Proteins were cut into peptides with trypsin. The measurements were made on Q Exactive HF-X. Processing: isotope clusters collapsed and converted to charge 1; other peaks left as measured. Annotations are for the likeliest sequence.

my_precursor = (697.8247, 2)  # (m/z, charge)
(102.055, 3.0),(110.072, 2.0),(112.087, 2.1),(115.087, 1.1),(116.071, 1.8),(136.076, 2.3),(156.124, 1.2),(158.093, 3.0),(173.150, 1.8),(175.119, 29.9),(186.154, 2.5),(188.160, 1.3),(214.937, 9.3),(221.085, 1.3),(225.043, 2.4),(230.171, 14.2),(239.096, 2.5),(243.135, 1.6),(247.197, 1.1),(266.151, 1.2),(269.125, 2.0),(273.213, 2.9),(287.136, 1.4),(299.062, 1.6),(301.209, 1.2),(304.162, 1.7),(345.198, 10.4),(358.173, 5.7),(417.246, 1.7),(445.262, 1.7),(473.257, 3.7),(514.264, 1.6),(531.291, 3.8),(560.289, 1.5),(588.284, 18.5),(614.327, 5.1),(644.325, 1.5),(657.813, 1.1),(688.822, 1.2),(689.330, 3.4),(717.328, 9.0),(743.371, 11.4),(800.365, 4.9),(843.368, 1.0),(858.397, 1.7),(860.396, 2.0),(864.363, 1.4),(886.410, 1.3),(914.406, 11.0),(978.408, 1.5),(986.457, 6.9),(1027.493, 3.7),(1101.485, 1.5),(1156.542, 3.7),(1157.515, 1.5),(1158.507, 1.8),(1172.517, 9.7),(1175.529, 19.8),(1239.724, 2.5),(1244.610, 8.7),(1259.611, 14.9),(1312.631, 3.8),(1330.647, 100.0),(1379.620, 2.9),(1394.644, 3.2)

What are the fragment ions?
immonium E	102.055
immonium R-NH3	112.087
y1-NH3+	158.093
y1+	175.119
tag ion	230.171
y4++	266.151
y2-NH3+	287.136
y2+	304.162
b1+	345.198
y3+	417.246
a2+	445.262
b2+	473.257
y4-NH3+	514.264
y4+	531.291
a3+	560.289
b3+	588.284
y5-CH4SO+	614.327
parent-H2O++	688.822
a4+	689.330
b4+	717.328
y6-CH4SO+	743.371
b5-CH4SO+	800.365
y7-CH4SO+	858.397
b5+	864.363
b6-CH4SO+	914.406
b6+	978.408
y8-CH4SO+	986.457
b7-CH4SO+	1027.493
b8-CH4SO+	1156.542
parent+	1394.644

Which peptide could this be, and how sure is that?
(tmt)-DQDEM(ox)NLER - firm, 99%